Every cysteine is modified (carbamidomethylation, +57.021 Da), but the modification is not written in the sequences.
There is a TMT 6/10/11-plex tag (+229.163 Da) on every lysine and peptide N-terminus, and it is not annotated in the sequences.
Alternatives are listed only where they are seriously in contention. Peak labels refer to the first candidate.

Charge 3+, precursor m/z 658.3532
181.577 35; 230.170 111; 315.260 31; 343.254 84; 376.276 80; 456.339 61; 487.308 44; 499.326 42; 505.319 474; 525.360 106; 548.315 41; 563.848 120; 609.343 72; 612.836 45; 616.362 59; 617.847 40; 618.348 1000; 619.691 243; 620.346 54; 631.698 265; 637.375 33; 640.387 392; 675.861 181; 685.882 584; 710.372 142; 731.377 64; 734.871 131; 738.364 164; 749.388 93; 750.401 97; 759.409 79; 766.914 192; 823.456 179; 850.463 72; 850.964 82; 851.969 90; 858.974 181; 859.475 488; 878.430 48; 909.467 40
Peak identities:
376.276,y1 +K
505.319,y2 +E
620.346,y3 +D
749.388,y4 +E
878.430,y5 +E
618.348,y6++ +K
675.861,y7++ +D
343.254,b1 +L
456.339,b2 +L
738.364,b4 +S[Phospho]D
548.315,b5++ +K
612.836,b6++ +E
734.871,b8++ +ED
487.308,y2-H2O
731.377,y4-H2O
609.343,y6-H2O++
710.372,y8-H3PO4++
766.914,y9-H3PO4++
525.360,b3-H3PO4
640.387,b4-H3PO4
499.326,b5-H3PO4++
563.848,b6-H3PO4++
685.882,b8-H3PO4++
750.401,b9-H3PO4++
315.260,a1
230.170,cleaved tag
Matches:
1. LLS[Phospho]DKEEDEK | confident
Formula: C74[13C]12H145N15[15N]3O31P
Theoretical neutral mass: 1972.0374 Da
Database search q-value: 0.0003
Source protein: RNA-binding protein, putative (PF3D7_0416000, Q8I1S7)
Location: 50-59
Measured neutral mass: 1972.038 Da
Residues whose order the peaks leave open: none

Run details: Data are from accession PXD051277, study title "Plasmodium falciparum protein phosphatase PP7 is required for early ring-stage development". The sample material stems from Plasmodium falciparum 3D7. The peptides come from proteins digested with trypsin. The fragmentation method was CID, and the measurements were made on Orbitrap Eclipse.